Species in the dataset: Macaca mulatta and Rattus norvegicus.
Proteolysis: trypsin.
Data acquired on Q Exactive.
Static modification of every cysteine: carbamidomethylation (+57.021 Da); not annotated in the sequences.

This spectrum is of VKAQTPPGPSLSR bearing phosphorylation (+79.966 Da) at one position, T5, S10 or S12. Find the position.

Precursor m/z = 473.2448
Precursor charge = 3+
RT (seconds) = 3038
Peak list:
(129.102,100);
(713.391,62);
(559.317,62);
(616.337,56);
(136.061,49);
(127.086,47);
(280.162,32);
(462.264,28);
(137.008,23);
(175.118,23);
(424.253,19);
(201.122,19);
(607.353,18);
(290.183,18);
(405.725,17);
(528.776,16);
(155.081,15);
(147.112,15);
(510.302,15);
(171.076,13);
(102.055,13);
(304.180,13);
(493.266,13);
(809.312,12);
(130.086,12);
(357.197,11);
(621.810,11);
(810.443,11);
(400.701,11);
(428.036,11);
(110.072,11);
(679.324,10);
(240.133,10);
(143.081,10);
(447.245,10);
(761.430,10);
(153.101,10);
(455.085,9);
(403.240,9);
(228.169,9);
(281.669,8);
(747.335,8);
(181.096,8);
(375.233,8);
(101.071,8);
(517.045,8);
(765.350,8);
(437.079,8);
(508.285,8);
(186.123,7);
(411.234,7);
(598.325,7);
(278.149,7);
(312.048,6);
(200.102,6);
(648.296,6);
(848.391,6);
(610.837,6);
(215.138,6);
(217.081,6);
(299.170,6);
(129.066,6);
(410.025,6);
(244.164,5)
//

Placement on T5 fits y5 at 559.317, y6 at 616.337 and y7 at 713.391; placement on S10 does not. y5 at 559.317, y6 at 616.337 and y7 at 713.391 can be explained by T5 but not by S12. site: T5 | peptide: VKAQT[Phospho]PPGPSLSR.

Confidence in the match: 0.99
What each peak is: {"101.071": "Imm-Q", "175.118": "y1", "228.169": "b2", "280.162": "y5²⁺", "304.180": "b6-H3PO4²⁺", "357.197": "y7²⁺", "375.233": "y3", "405.725": "y8²⁺", "447.245": "y9-H3PO4²⁺", "462.264": "y4", "510.302": "b5-H3PO4", "559.317": "y5", "598.325": "y6-H2O", "607.353": "b6-H3PO4", "610.837": "y12-H3PO4²⁺", "616.337": "y6", "713.391": "y7", "761.430": "b8-H3PO4", "810.443": "y8"}